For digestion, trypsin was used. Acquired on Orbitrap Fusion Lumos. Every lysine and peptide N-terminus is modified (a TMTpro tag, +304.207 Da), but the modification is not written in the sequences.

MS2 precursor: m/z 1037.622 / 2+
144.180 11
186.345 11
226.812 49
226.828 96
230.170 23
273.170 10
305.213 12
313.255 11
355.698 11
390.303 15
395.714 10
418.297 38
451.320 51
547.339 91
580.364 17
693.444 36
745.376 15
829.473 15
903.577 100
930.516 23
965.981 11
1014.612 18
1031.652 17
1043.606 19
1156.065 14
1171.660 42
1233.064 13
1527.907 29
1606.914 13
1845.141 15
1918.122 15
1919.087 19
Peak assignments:
y1 451.320
y2 580.364
y3 693.444
y5 903.577
y6 1031.652
y11 1527.907
b1 418.297
b2 547.339
b5 829.473
b6 930.516
b7 1043.606
b8 1171.660
y6-17 1014.612
b12-17 1606.914
a1 390.303
tag ion 305.213
Call: LEPANTLQPILEK, probability 0.99
Calculated mass: 2073.2331 Da
Explained intensity: 61%
Observed mass: 2073.229 Da
Order not fixed by the main ion series: P3-N5, P9-I10